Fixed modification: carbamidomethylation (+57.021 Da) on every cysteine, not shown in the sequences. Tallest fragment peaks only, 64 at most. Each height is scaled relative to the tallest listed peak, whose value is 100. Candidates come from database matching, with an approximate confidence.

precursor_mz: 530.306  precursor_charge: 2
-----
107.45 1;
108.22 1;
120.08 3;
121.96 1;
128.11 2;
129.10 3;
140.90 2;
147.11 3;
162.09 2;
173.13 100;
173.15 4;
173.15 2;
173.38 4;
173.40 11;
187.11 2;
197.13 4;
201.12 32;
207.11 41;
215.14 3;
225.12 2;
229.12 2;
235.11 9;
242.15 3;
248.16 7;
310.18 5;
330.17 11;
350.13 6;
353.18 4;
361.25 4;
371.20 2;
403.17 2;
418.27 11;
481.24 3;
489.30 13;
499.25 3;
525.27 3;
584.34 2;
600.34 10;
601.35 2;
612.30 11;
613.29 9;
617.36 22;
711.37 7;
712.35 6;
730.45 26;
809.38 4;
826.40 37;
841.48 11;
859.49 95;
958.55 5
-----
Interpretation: TVEIQAGLTK (0.99)
Elemental formula: C46H82N12O16
Calculated monoisotopic mass: 1058.5972 Da
Explained intensity: 66%
Bonds covered: 8 of 9
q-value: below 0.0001
Source protein: Protein-export membrane protein SecF (secF, A0A0D8FY72)
Protein positions: 121-130
Fragment ions:
y1-H2O 129.10
y1 147.11
a2 173.13
int LT-H2O 197.13
b2 201.12
int LT 215.14
int VE 229.12
int IQ 242.15
y2 248.16
b3 330.17
int EIQ-H2O 353.18
y3 361.25
int EIQ 371.20
y4 418.27
y5 489.30
y6-NH3 600.34
y6 617.36
y7 730.45
y8-H2O 841.48
y8 859.49

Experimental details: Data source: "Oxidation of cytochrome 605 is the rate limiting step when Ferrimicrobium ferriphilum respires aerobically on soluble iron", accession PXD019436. Species sampled: Ferrimicrobium acidiphilum DSM 19497. Proteins were subjected to digestion with trypsin. Spectra were recorded on Orbitrap Fusion using HCD fragmentation.